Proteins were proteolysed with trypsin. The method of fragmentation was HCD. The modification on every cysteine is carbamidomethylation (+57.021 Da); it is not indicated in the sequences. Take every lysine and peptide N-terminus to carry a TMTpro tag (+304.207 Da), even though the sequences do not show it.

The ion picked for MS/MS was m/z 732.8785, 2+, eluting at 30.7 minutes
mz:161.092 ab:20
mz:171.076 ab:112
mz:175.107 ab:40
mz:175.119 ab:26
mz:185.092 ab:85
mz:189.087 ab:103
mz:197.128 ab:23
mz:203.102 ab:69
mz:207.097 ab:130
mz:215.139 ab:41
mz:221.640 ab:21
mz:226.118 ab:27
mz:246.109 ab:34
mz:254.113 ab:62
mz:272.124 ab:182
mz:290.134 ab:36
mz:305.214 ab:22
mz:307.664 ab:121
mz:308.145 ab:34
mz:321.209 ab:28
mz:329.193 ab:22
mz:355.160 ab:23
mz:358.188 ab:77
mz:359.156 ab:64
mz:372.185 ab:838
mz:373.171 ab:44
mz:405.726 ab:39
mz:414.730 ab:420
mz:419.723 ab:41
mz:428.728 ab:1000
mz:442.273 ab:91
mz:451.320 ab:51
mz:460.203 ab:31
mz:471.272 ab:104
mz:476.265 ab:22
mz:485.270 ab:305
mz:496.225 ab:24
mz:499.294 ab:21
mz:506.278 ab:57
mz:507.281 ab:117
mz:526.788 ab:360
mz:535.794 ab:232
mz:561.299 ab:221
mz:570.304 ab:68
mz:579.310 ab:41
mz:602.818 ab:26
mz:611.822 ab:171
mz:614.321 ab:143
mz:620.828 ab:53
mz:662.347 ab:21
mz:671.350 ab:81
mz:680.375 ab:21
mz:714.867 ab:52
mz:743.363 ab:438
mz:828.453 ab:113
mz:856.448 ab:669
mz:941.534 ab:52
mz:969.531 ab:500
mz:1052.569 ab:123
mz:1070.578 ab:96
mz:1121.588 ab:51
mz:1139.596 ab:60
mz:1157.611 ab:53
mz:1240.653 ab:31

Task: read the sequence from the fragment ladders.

The precursor at m/z 732.8785, charge 2+, has a neutral mass of 1463.742 Da.

y ions: C-terminus first, starting mass water plus a proton (19.018):
y2 207.097: +188.079 = possibly G + M, or S + T
y3 308.145: +101.048 = T
y5 496.225: +188.080 = possibly G + M, or S + T
Going from the last y ion to the whole peptide (MH+): 968.52 = a stretch that the mass alone does not identify

b ladder (N-terminus first), start = proton (1.007):
b1 442.273: +441.266 = H with the terminal +304.21
b2 499.294: +57.021 = G
b3 614.321: +115.027 = D
b4 743.363: +129.042 = E
b5 856.448: +113.085 = L/I
b6 969.531: +113.083 = L/I
b7 1070.578: +101.047 = T
b8 1157.611: +87.033 = S
The gap from the last b ion to the whole peptide (MH+, less water) is 289.13, which corresponds to a stretch that the mass alone does not identify

So far the sequence reads HGDELLTST[188.079 Da], with masses in place of the unread parts. I and L are not distinguished.

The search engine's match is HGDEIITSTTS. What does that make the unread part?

188.079 = TS (calculated 188.080)
Whole peptide: calculated 1463.743 Da, measured 1463.742.

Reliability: 0.99
Fragment ions:
  428.728 b5²⁺
  856.448 b5
  969.531 b6
  743.363 b4
  526.788 b7-H2O²⁺
  485.270 b6²⁺
  535.794 b7²⁺
  614.321 b3
  207.097 y2
  1052.569 b7-H2O
  828.453 a5
  189.087 y2-H2O
  1070.578 b7
  442.273 b1
  185.092 int. TT-H2O
  671.350 b10-H2O²⁺
  203.102 int. TT
  570.304 b8-H2O²⁺
  1139.596 b8-H2O
  1157.611 b8
  620.828 b9-H2O²⁺
  941.534 a6
  579.310 b8²⁺
  215.139 int. IT
  419.723 b5-H2O²⁺
  175.107 int. TT-CO
  290.134 y3-H2O
  308.145 y3
  1240.653 b9-H2O
  496.225 y5
  197.128 int. IT-H2O
  305.214 whole tag
  476.265 b6-H2O²⁺
  499.294 b2